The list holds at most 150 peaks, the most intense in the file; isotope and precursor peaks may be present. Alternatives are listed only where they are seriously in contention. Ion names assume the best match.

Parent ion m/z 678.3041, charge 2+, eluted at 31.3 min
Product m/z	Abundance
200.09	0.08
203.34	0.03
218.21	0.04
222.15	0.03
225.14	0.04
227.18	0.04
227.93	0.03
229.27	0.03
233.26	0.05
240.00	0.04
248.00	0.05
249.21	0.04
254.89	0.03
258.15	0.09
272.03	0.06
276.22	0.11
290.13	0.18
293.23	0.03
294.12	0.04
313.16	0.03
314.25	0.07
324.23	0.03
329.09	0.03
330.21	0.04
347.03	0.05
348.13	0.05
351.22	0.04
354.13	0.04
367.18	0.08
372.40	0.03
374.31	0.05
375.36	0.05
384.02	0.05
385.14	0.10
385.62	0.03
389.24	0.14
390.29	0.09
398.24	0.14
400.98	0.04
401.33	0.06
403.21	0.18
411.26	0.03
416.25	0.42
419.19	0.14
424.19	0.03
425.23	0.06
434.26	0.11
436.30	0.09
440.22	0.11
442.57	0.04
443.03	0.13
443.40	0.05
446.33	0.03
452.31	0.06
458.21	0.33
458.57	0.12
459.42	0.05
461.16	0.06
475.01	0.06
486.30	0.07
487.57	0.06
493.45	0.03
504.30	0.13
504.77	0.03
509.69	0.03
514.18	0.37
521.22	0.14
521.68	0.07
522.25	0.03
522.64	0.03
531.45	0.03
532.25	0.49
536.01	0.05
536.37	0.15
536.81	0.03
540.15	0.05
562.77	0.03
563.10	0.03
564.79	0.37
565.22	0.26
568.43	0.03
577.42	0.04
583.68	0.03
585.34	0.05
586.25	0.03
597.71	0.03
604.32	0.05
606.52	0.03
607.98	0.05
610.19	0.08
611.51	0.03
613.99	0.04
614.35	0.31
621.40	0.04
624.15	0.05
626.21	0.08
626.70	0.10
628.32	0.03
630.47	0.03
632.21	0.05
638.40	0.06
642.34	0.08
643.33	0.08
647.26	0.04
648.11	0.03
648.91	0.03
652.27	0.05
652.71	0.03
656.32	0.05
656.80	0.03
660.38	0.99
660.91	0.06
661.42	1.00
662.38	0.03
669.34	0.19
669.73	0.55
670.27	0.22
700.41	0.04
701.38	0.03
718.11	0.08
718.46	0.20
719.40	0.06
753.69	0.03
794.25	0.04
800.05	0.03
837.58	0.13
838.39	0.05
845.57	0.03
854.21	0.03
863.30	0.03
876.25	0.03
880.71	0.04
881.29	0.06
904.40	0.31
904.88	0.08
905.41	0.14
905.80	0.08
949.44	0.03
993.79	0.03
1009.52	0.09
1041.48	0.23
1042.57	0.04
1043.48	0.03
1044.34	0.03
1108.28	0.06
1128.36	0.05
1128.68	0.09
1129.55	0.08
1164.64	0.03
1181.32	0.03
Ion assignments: p-H2O++ (669.73), y9++ (564.79), y4-NH3 (458.21), y7 (904.40), y8 (1041.48), y6 (718.46), y2 (290.13), y8++ (521.22), b4-H2O (434.26), y9 (1128.68), b8 (1009.52), y9 isotope (1129.55), b4 (452.31), b5 (638.40), y6 isotope (719.40), y5 (604.32), y8 isotope (1042.57)
Shortlist:
- NLSHWNEQGDR (near certain)
PTMs: none
Chemical formula: C56H82N20O20
Theoretical neutral mass: 1354.6014 Da
Precursor mass error: -5.7 ppm
Intensity explained: 21%
Bond coverage: 7 of 10
Residues whose order the peaks leave open: N1-L2, E7-Q8, D10-R11

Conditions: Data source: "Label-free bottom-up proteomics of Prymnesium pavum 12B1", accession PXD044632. This sample is of Prymnesium parvum origin. Sample details: strain: 12B1; material: lyophilized cell pellet; extract: tryptic peptides (urea/SDS lysate). The enzyme used for digestion was trypsin. Recorded with CID fragmentation (instrument: Orbitrap Fusion). Fragment masses are of low resolution, good to about 0.5 m/z.